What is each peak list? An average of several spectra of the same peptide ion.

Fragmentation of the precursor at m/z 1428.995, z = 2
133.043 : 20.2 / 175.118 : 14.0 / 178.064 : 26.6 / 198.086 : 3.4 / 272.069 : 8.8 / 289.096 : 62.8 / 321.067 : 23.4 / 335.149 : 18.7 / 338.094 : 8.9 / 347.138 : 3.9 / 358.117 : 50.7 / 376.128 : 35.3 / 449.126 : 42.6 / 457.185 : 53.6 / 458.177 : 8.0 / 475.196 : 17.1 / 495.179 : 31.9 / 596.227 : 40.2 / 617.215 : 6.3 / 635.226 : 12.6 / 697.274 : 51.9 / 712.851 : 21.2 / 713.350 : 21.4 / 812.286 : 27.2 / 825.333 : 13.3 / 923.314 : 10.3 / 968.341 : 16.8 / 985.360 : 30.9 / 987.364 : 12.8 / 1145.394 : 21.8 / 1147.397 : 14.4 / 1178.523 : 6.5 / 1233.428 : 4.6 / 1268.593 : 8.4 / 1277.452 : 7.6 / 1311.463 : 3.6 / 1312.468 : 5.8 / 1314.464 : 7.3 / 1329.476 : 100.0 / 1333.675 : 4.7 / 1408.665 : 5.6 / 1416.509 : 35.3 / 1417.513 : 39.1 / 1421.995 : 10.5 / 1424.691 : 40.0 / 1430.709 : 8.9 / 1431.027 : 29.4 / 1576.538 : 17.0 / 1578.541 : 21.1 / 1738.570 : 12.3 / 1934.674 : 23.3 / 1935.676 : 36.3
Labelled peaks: {"1329.476": "y10", "289.096": "b2", "457.185": "b4-H2O", "697.274": "y5", "358.117": "b3-H2O", "449.126": "int C[+57.0215]C[+57.0215]Q", "596.227": "y4", "1417.513": "y11 isotope", "1935.676": "y15 isotope", "376.128": "b3", "1416.509": "y11", "495.179": "y3", "985.360": "y7", "321.067": "int C[+57.0215]C[+57.0215]", "1934.674": "y15", "1145.394": "y8", "133.043": "a1", "335.149": "y2", "475.196": "b4", "1576.538": "y12", "968.341": "y7-NH3", "175.118": "y1", "825.333": "y6", "635.226": "b5", "923.314": "b7", "272.069": "b2-NH3", "617.215": "b5-H2O", "1312.468": "y10-H2O isotope", "347.138": "int SVC[+57.0215]", "1311.463": "y10-H2O"}
Leading candidate: C[+57.0215]QSVC[+57.0215]C[+57.0215]QPTC[+57.0215]C[+57.0215]SPSC[+57.0215]C[+57.0215]QTTC[+57.0215]C[+57.0215]R
ID confidence: 99%
Modifications: carbamidomethylation on C1, carbamidomethylation on C5, carbamidomethylation on C6, carbamidomethylation on C10, carbamidomethylation on C11, carbamidomethylation on C15, carbamidomethylation on C16, carbamidomethylation on C20 and carbamidomethylation on C21 | Formula: C102H169N37O41S9 | Matched intensity: 73% | Bonds covered: 16 of 21 | Source protein: Keratin-associated protein 4-2 (KRTAP4-2, Q9BYR5)

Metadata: The analysed material came from Homo sapiens. For these spectra the fragmentation method was HCD.